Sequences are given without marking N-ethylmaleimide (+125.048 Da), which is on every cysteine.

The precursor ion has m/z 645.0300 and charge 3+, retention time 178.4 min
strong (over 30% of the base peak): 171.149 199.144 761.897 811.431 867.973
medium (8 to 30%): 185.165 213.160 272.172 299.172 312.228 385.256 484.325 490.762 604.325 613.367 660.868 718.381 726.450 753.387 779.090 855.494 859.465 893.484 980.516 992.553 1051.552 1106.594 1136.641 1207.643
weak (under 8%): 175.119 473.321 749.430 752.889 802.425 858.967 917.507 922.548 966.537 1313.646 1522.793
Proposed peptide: VVLVSDLTNHELEVLPR
Chance of being right: 0.99
Close rivals: none
Modified residues: none
Elemental formula: C86H145N23O27
Mass error: +0.1 ppm
Explained intensity: 82%
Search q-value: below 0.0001
From protein: Transcription elongation factor SPT5 (Spt5, Q9V460)
Protein positions: 541-557
Protein's organism: Drosophila melanogaster
Assignments: [(171.149, "a2"), (175.119, "y1"), (185.165, "internal VL-28"), (199.144, "b2"), (213.160, "internal VL"), (272.172, "y2"), (312.228, "b3"), (385.256, "y3"), (484.325, "y4"), (604.325, "b11^2"), (660.868, "b12^2"), (718.381, "y12^2"), (752.889, "y13-18^2"), (753.387, "y13-17^2"), (761.897, "y13^2"), (802.425, "y14-18^2"), (811.431, "y14^2"), (855.494, "y7"), (858.967, "y15-18^2"), (859.465, "y15-17^2"), (867.973, "y15^2"), (917.507, "y16^2"), (992.553, "y8"), (1106.594, "y9"), (1207.643, "b11"), (1522.793, "y13")]

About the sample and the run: The specimen is from Drosophila melanogaster. Conditions of this sample: strain: S2R+; material: cells; genotype: control knockdown (lacZ dsRNA). The sample was digested using trypsin. The peptide ions were fragmented by HCD; the mass spectrometer was Q Exactive Plus.